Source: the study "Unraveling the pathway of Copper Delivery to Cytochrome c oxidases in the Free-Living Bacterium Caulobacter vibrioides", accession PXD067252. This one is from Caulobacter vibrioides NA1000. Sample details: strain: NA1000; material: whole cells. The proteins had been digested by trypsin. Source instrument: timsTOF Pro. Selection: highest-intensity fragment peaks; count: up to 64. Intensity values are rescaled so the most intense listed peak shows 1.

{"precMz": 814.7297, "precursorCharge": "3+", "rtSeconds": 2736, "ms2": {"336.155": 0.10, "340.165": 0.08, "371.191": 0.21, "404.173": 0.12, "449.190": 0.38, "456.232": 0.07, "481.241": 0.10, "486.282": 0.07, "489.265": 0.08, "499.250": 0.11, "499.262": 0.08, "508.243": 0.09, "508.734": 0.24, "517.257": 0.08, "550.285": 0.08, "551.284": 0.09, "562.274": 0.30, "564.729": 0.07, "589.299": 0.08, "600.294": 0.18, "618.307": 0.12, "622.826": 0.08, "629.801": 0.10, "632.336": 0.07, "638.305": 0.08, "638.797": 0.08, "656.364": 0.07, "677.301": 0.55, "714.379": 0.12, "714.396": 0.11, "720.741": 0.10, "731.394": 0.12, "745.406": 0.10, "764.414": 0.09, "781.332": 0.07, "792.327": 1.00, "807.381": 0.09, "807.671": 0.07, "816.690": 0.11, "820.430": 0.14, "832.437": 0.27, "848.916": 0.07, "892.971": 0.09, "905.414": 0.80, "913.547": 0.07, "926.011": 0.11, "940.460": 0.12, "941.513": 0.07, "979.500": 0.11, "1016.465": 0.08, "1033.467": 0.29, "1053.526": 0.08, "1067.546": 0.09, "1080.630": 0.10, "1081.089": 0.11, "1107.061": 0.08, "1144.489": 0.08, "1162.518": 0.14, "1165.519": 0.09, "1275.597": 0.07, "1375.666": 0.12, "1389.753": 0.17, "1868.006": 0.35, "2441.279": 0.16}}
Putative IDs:
- GSTGTLTITYATLEQLDDLC[+57.0215]NR (99%)
Modifications: carbamidomethylation on C20 | Precursor error: -2.9 ppm | Share of listed intensity explained: 53% | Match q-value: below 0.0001 | Protein: Chromosome-partitioning protein ParB (parB, B8GW30) | Protein's organism: Caulobacter vibrioides | Order not shown by the fragments: G1-T5, Y10-T12, C20-R22
Labelled peaks:
- 336.155: int(TYA)
- 371.191: int(LEQ)
- 404.173: b5
- 449.190: y3
- 489.265: a6
- 499.250: b6-18
- 517.257: b6
- 562.274: y4
- 600.294: b7-18
- 618.307: b7
- 638.305: y10^2
- 677.301: y5
- 731.394: b8
- 792.327: y6
- 832.437: b9
- 905.414: y7
- 1033.467: y8
- 1144.489: y9-18
- 1162.518: y9
- 1275.597: y10